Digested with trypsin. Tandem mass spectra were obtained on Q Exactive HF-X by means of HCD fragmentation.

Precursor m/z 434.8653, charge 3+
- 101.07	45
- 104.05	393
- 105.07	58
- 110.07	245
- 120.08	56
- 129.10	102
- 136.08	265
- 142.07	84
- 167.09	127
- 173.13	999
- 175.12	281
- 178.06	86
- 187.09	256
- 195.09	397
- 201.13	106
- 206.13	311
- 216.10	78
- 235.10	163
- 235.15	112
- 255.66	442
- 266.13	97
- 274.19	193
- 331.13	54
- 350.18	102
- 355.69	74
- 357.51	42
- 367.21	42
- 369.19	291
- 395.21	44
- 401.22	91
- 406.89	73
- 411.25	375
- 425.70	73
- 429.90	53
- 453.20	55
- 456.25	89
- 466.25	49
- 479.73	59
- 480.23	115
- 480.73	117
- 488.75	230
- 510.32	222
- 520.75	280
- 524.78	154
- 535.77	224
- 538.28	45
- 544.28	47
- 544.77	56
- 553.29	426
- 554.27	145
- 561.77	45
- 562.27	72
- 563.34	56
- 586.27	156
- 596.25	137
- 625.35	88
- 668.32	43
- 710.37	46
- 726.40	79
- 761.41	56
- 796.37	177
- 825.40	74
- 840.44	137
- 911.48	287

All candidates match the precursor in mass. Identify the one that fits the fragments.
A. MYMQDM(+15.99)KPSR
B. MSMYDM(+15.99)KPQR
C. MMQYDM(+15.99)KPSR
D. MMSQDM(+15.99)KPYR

Option D: MMSQDM(+15.99)KPYR.

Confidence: 99%
Ions assigned: immonium Q at 101.07 | immonium M at 104.05 | immonium Y at 136.08 | y1 at 175.12 | a2 at 235.10 | y5 2+ at 355.69 | y8-CH4SO 2+ at 488.75 | y8 2+ at 520.75 | y9-CH4SO 2+ at 554.27 | y4 at 563.34 | y9 2+ at 586.27 | y5 at 710.37 | y6-CH4SO at 761.41 | y6 at 825.40